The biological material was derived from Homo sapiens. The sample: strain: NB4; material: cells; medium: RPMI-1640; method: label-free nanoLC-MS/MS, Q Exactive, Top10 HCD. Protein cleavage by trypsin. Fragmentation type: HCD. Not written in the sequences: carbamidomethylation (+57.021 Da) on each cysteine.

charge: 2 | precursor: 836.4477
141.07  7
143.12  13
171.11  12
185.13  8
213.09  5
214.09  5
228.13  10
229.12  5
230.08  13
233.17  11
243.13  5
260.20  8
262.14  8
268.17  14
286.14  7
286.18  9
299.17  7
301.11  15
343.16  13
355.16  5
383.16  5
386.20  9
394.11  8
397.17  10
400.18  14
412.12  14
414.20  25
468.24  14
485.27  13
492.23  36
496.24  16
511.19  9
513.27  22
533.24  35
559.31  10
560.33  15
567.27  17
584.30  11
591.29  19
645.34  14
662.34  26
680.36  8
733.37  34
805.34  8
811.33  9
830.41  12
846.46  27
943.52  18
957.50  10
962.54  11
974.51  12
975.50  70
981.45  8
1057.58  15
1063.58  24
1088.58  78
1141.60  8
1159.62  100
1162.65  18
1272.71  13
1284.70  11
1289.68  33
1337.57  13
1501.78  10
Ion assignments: 1159.62 y11; 1088.58 y10; 975.50 y9; 492.23 y4; 733.37 y7; 846.46 y8; 662.34 y6; 414.20 int(ADNL); 1063.58 b11-H2O; 513.27 b5; 591.29 y5; 1162.65 b12-H2O; 496.24 b5-NH3; 301.11 int(ADN); 400.18 b4; 343.16 int(DNL); 143.12 a2; 485.27 a5; 230.08 int(DN); 1272.71 y12; 171.11 b2; 584.30 b6; 957.50 y9-H2O; 228.13 int(NL); 1501.78 y14; 680.36 b7-NH3; 262.14 y2; 185.13 int(LA); 1141.60 y11-H2O; 299.17 int(NLA); 286.14 b3; 243.13 int(IQ[+0.9840]); 383.16 b4-NH3
Call: VADNLAIQ[+0.9840]LAAVTEDK (99%)
Modified residues: deamidation on Q8; Molecular formula: C72H122N18O27; Calculated mass: 1670.8727 Da; Mass error: +4.9 ppm; Share of listed intensity explained: 65%; Backbone bonds with an ion: 12 of 15; Neutral mass: 1670.881 Da; Residues whose order the peaks leave open: V1-A2, T13-E14, D15-K16